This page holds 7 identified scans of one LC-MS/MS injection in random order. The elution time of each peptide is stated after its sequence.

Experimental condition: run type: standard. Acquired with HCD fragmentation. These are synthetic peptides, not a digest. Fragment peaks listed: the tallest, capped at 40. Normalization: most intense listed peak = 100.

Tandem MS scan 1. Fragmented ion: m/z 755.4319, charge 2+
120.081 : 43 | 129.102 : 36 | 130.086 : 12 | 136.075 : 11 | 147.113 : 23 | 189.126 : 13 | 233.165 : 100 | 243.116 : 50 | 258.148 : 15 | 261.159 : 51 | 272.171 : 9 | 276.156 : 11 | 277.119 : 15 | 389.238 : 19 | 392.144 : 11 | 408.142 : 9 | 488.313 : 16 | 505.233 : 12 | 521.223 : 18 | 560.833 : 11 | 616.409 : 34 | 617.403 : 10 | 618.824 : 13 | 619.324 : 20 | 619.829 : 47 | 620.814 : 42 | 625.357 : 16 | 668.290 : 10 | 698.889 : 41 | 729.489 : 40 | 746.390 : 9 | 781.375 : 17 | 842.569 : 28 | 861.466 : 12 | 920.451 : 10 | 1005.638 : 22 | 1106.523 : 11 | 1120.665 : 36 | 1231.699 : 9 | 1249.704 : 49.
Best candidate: LFEDYLIKVLEK - almost certain, 99%
Fragment matches:
- 120.081: immonium F
- 129.102: y1-H2O
- 130.086: y1-NH3
- 136.075: immonium Y
- 147.113: y1
- 233.165: a2
- 258.148: y2-H2O
- 261.159: b2
- 276.156: y2
- 277.119: FE internal
- 389.238: y3
- 392.144: FED internal
- 408.142: EDY internal
- 488.313: y4
- 505.233: b4
- 521.223: EDYL internal
- 560.833: y9^2+
- 616.409: y5
- 625.357: y10^2+
- 668.290: b5
- 698.889: y11^2+
- 729.489: y6
- 781.375: b6
- 842.569: y7
- 1005.638: y8
- 1120.665: y9
- 1231.699: y10-H2O
- 1249.704: y10
Eluted at 54.1 min

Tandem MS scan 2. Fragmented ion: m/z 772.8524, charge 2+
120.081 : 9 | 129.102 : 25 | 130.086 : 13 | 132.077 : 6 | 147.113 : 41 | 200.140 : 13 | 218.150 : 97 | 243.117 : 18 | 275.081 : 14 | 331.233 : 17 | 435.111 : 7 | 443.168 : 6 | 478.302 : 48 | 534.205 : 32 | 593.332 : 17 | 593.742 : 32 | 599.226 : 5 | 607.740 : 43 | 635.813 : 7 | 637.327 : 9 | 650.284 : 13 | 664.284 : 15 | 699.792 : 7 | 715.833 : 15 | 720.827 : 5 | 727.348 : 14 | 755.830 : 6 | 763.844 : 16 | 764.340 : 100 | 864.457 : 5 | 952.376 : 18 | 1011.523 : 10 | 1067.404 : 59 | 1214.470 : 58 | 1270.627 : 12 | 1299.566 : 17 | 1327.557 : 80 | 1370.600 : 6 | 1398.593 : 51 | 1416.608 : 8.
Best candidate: NC(+57.02)C(+57.02)VFRDDFIAK - almost certain, 99%
Fragment matches:
- 120.081: immonium F
- 129.102: y1-H2O
- 130.086: y1-NH3
- 147.113: y1
- 200.140: y2-H2O
- 218.150: y2
- 275.081: b2
- 331.233: y3
- 435.111: b3
- 478.302: y4
- 534.205: b8^2+
- 593.332: y5
- 599.226: b9-NH3^2+
- 607.740: b9^2+
- 635.813: y10^2+
- 664.284: b10^2+
- 715.833: y11^2+
- 763.844: prec-H2O^2+
- 764.340: prec-NH3^2+
- 864.457: y7
- 952.376: b7
- 1011.523: y8
- 1067.404: b8
- 1214.470: b9
- 1270.627: y10
- 1299.566: a10
- 1327.557: b10
- 1370.600: a11
- 1398.593: b11
Eluted at 56.1 min

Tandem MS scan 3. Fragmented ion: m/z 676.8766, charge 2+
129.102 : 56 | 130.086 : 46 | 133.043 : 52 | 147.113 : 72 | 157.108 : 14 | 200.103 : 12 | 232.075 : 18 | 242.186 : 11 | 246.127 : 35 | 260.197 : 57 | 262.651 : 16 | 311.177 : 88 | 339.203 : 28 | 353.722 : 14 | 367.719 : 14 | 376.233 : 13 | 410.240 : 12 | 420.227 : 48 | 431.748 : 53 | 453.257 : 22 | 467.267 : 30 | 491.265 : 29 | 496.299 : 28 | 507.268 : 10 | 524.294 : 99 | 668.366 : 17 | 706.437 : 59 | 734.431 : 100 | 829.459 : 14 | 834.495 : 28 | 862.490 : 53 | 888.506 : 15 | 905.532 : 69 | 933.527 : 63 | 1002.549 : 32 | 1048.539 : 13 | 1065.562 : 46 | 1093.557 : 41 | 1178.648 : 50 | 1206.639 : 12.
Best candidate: RPAQAPIQAC(+57.02)LK - almost certain, 99%
Fragment matches:
- 129.102: y1-H2O
- 130.086: y1-NH3
- 133.043: immonium C(cam)
- 147.113: y1
- 200.103: AQ internal
- 232.075: AC(+57.02) internal
- 242.186: y2-H2O
- 260.197: y2
- 311.177: b6^2+
- 339.203: PIQ internal
- 367.719: b7^2+
- 410.240: QAPI internal
- 420.227: y3
- 431.748: b8^2+
- 453.257: b4
- 467.267: b9^2+
- 491.265: y4
- 496.299: a5
- 507.268: b5-NH3
- 524.294: b5
- 668.366: prec-NH3^2+
- 706.437: a7
- 734.431: b7
- 829.459: y7
- 834.495: a8
- 862.490: b8
- 905.532: a9
- 933.527: b9
- 1065.562: a10
- 1093.557: b10
- 1178.648: a11
- 1206.639: b11
Eluted at 23.6 min

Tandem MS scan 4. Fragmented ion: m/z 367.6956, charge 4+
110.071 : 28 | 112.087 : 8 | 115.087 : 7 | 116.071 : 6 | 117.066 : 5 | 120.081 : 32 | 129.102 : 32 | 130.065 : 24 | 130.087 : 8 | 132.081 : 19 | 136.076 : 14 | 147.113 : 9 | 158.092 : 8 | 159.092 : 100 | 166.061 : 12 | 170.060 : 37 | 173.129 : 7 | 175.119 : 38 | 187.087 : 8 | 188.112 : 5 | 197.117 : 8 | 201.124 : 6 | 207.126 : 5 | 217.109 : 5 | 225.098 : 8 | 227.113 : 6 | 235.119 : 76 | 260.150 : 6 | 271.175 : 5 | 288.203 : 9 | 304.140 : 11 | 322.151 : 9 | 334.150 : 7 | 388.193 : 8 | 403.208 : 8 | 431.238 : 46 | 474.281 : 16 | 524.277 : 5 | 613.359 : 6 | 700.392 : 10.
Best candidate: PHSVWGSSRWLR - almost certain, 99%
Fragment matches:
- 110.071: immonium H
- 112.087: immonium R-NH3
- 158.092: y1-NH3
- 159.092: immonium W
- 175.119: y1
- 207.126: a2
- 217.109: b2-H2O
- 225.098: HS internal
- 235.119: b2
- 271.175: y2-NH3
- 288.203: y2
- 304.140: b3-H2O
- 322.151: b3
- 388.193: GSSR internal
- 403.208: b4-H2O
- 431.238: y7^2+
- 474.281: y3
- 524.277: y8^2+
- 613.359: y4-NH3
- 700.392: y5-NH3
Eluted at 30.7 min

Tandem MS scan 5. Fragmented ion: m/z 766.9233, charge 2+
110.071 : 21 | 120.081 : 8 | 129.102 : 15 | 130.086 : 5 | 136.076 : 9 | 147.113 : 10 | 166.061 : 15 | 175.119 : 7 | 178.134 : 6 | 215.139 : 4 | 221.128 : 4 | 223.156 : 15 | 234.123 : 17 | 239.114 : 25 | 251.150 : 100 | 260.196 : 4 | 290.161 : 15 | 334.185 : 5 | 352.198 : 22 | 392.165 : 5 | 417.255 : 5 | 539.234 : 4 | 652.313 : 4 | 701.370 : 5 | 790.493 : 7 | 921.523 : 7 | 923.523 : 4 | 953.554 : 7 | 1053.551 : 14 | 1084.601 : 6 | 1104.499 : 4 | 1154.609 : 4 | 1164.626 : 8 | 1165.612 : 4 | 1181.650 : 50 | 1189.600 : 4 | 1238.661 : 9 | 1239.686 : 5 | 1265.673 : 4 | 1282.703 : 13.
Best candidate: LHTPMYFLLRNK - almost certain, 99%
Fragment matches:
- 110.071: immonium H
- 120.081: immonium F
- 129.102: y1-H2O
- 130.086: y1-NH3
- 136.076: immonium Y
- 147.113: y1
- 223.156: a2
- 239.114: HT internal
- 251.150: b2
- 334.185: b3-H2O
- 352.198: b3
- 392.165: PMY internal
- 417.255: y3
- 539.234: PMYF internal
- 652.313: PMYFL internal
- 701.370: y11-H2O^2+
- 790.493: y6
- 953.554: y7
- 1084.601: y8
- 1164.626: y9-NH3
- 1181.650: y9
- 1265.673: y10-NH3
- 1282.703: y10
Eluted at 38.5 min

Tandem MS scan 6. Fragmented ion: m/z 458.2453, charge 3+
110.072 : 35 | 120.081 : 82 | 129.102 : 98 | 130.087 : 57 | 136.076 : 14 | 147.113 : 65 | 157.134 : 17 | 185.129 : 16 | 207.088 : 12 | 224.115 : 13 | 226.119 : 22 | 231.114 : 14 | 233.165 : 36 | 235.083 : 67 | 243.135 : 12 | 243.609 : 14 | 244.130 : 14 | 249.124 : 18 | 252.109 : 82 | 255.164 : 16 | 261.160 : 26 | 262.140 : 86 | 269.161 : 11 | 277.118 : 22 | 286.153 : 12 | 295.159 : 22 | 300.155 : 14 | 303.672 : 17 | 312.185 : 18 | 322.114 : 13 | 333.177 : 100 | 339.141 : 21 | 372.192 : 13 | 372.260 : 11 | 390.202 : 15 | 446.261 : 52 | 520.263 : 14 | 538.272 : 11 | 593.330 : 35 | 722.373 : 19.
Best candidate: NHSKALEFLADK - almost certain, 99%
Fragment matches:
- 110.072: immonium H
- 120.081: immonium F
- 129.102: y1-H2O
- 130.087: y1-NH3
- 147.113: y1
- 157.134: AL-CO internal
- 185.129: AL internal
- 224.115: a2
- 233.165: FL-CO internal
- 235.083: b2-NH3
- 243.135: LE internal
- 244.130: y2-H2O
- 249.124: EF-CO internal
- 252.109: b2
- 261.160: FL internal
- 262.140: y2
- 277.118: EF internal
- 300.155: LAD internal
- 322.114: b3-NH3
- 333.177: y3
- 339.141: b3
- 372.192: LEF-H2O internal
- 390.202: LEF internal
- 446.261: y4
- 520.263: b5-H2O
- 538.272: b5
- 593.330: y5
- 722.373: y6
Eluted at 28.2 min

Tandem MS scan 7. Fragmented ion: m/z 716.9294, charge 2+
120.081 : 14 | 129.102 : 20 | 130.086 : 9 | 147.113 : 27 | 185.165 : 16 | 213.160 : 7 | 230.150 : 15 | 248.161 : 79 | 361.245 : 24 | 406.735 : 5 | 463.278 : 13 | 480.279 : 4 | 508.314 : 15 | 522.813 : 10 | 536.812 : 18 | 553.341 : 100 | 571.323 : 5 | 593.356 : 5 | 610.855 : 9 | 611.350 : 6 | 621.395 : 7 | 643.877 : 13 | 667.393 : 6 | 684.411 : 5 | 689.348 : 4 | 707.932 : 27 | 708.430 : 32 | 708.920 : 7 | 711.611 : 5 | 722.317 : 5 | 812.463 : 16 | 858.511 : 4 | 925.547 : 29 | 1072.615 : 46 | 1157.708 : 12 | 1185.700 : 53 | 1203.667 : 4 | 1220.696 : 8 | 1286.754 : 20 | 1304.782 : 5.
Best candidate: VIDSRLQLFITK - almost certain, 99%
Fragment matches:
- 120.081: immonium F
- 129.102: y1-H2O
- 130.086: y1-NH3
- 147.113: y1
- 185.165: a2
- 213.160: b2
- 230.150: y2-H2O
- 248.161: y2
- 361.245: y3
- 406.735: b7^2+
- 463.278: b8^2+
- 508.314: y4
- 536.812: b9^2+
- 553.341: y9^2+
- 571.323: b5
- 593.356: b10^2+
- 610.855: y10^2+
- 621.395: y5
- 643.877: b11^2+
- 667.393: y11^2+
- 684.411: b6
- 707.932: prec-H2O^2+
- 708.430: prec-H2O^2+ 13C
- 812.463: b7
- 925.547: b8
- 1072.615: b9
- 1157.708: a10
- 1185.700: b10
- 1203.667: y10-NH3
- 1220.696: y10
- 1286.754: b11
Eluted at 41.6 min